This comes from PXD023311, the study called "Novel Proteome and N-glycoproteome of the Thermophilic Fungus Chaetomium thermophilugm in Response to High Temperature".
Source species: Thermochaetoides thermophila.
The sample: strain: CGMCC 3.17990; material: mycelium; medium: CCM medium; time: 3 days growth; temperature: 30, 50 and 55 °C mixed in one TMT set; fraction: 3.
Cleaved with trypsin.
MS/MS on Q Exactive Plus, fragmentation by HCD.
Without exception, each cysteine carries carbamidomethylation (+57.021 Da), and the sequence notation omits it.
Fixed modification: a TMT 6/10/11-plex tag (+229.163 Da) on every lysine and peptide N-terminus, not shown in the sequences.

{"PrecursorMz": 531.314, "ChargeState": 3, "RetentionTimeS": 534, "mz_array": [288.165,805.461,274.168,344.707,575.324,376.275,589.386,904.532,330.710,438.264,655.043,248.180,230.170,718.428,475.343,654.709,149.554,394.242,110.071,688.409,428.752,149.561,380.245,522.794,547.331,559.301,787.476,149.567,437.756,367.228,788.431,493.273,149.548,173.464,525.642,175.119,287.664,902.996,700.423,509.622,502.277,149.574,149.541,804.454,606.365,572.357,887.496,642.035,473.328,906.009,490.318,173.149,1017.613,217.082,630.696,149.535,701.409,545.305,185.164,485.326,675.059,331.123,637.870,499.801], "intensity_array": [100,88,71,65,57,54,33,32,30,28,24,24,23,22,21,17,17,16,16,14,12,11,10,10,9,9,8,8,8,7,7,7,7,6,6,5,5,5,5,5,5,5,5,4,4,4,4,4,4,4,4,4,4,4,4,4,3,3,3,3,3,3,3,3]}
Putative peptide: HAHLVSENVK (0.99)
Share of listed intensity explained: 68%
Bonds covered: 9 of 9
From protein: NAD(P)-binding domain-containing protein (CTHT_0031900, G0S4W4)
Position in protein: 89-98
Organism: Chaetomium thermophilum
Observed mass: 1590.920 Da
Peak labels:
110.071,imm(H)
217.082,int(SE)
230.170,intact tag
288.165,b3++
331.123,int(SEN)
344.707,b4++
367.228,b1
376.275,y1
394.242,b5++
428.752,b6-H2O++
437.756,b6++
438.264,b2
475.343,y2
493.273,b7-H2O++
502.277,b7++
525.642,parent-NH3+++
547.331,a3
559.301,b8++
572.357,y3-NH3
575.324,b3
589.386,y3
688.409,b4
700.423,y4-H2O
718.428,y4
787.476,b5
788.431,y5-NH3
805.461,y5
887.496,y6-NH3
904.532,y6
1017.613,y7